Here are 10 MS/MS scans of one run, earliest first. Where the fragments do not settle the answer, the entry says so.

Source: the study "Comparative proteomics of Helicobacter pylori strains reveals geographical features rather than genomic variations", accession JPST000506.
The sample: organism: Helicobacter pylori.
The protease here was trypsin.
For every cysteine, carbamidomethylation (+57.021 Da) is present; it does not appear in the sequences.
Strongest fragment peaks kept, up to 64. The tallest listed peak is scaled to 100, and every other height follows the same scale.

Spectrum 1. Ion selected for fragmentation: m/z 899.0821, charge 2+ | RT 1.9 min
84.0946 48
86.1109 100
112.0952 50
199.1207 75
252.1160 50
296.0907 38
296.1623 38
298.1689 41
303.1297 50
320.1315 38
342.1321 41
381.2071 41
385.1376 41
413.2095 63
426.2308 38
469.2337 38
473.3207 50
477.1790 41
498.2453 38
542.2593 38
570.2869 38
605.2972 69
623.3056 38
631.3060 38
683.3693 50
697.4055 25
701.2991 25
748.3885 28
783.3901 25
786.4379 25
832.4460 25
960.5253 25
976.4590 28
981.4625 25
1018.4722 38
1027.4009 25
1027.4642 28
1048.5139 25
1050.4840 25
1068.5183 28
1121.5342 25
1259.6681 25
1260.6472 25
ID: unidentified

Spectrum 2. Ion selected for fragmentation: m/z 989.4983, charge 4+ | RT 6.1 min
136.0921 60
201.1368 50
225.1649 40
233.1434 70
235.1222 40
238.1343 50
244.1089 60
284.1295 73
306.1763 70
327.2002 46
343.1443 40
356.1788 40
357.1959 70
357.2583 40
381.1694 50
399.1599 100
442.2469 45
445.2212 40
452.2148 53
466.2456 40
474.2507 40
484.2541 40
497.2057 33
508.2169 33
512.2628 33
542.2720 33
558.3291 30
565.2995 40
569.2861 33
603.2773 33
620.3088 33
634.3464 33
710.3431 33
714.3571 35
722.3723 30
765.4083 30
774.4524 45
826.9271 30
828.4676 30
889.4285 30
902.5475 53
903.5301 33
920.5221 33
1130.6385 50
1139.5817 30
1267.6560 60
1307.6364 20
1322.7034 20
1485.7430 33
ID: unassigned

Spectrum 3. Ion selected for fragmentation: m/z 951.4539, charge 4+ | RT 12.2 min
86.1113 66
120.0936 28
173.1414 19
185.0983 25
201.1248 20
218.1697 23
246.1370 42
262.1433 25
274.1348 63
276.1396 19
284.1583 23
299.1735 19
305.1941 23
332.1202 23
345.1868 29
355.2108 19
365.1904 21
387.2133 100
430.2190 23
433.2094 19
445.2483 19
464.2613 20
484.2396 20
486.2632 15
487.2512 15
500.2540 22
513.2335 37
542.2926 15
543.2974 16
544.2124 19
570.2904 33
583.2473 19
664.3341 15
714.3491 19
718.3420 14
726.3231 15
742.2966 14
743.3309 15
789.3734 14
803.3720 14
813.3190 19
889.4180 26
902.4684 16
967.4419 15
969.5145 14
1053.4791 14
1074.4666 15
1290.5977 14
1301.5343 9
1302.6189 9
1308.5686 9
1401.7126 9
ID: no peptide assigned

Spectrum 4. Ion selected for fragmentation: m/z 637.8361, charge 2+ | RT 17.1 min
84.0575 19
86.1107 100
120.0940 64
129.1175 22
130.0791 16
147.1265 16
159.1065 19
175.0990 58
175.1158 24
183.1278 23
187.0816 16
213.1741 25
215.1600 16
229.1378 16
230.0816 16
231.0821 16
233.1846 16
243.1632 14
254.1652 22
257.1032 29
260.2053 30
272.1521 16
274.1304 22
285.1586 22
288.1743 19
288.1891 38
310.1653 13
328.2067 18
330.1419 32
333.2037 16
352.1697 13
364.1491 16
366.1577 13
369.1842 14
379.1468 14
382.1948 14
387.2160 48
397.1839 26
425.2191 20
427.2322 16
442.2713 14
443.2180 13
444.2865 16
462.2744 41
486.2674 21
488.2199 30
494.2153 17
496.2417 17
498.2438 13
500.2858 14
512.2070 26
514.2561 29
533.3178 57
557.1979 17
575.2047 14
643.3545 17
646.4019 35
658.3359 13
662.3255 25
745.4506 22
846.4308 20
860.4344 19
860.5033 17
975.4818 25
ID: not identified

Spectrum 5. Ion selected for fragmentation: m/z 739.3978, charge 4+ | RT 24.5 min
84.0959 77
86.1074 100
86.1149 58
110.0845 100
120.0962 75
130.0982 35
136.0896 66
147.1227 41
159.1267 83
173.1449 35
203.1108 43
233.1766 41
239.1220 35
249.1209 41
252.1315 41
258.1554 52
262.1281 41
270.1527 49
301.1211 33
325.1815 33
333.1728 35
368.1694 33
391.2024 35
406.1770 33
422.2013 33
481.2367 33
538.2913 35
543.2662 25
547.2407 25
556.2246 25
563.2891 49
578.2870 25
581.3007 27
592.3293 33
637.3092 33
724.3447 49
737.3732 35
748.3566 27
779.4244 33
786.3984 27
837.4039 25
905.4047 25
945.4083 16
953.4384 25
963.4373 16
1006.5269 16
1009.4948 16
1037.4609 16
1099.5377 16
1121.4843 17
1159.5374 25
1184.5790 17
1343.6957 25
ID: no reliable match

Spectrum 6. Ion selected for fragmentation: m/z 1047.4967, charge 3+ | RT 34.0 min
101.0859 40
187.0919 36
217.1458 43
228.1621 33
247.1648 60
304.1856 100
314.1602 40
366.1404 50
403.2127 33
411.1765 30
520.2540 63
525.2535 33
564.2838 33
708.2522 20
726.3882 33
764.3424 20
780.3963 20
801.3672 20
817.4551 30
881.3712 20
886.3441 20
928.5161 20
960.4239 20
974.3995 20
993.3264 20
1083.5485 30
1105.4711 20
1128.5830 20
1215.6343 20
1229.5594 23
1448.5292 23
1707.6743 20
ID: no confident match

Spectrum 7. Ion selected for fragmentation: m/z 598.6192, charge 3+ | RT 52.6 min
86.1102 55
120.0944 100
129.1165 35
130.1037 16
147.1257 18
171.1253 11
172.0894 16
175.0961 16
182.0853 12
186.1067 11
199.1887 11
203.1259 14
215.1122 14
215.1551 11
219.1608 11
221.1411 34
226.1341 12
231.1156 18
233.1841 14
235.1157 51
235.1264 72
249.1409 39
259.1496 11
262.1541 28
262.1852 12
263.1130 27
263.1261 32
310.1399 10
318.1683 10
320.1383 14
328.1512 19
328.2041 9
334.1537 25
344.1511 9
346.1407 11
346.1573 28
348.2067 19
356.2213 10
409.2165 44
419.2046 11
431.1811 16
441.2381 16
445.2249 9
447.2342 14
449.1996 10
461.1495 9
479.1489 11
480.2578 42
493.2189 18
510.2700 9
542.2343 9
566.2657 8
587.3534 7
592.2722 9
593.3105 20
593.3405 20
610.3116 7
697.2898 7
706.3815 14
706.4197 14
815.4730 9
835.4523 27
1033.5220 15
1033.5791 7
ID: FSIPYTEYSIAPYDK
How sure: 60%
Could also be: -
Assignments: 235.1157 -> b(2); 593.3105 -> y(5); 706.3815 -> y(6)

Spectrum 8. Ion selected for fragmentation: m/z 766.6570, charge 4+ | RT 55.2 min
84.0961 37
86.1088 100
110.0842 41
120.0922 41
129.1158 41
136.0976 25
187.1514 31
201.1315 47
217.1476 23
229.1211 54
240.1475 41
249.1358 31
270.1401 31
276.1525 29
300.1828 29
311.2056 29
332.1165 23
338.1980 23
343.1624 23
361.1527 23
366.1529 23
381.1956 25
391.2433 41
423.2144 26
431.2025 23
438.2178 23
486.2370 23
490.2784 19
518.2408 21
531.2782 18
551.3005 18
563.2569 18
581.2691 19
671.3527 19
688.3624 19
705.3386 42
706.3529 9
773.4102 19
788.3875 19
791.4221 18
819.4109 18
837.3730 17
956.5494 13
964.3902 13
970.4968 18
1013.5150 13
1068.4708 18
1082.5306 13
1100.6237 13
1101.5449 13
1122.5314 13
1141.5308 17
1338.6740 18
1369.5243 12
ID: none found

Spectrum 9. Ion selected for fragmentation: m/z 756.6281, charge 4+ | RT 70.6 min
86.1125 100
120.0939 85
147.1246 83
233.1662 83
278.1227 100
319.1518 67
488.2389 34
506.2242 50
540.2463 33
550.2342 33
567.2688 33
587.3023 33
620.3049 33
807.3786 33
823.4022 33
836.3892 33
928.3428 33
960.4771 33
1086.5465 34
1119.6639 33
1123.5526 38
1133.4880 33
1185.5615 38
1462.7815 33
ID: IGTSFNADVSSFEKYATTLGRSGINFLK
How sure: 35%
Could also be: QLYDLLLSIQQGEQEAPKDWIFEVC isolated at M+1 - 5%
The evidence is split between these peptides.
Assignments (top candidate): 488.2389 -> b(5)-H2O; 620.3049 -> b(6); 960.4771 -> b(18) 2+; 1123.5526 -> b(21) 2+

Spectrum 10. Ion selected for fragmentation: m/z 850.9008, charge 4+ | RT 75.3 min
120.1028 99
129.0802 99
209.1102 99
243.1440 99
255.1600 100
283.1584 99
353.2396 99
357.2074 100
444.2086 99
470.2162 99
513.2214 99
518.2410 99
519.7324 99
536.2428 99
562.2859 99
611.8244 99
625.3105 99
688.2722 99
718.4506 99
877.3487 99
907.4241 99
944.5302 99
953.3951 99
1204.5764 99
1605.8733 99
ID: unidentified